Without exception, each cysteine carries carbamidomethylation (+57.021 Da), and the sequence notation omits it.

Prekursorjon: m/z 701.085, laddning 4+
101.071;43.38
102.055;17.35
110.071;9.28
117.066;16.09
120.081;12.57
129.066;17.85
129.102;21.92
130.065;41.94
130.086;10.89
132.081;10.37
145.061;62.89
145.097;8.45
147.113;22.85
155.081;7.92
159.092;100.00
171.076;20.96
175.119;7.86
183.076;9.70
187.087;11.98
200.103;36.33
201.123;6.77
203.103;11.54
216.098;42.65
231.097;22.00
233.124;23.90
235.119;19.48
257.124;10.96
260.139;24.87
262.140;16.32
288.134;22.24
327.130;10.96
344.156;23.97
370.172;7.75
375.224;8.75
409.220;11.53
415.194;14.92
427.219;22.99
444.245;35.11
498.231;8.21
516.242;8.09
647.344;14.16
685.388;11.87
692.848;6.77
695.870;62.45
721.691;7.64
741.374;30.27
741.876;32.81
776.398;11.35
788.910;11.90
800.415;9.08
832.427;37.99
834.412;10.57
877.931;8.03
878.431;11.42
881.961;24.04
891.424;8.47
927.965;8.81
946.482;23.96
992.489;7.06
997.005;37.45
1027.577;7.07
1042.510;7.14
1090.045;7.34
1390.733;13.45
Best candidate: not identified

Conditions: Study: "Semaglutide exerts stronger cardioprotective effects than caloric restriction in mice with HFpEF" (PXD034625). Taxon: Mus musculus. Recorded for this sample: material: blood plasma. Peptides were produced with trypsin as the protease. Fragmented using HCD.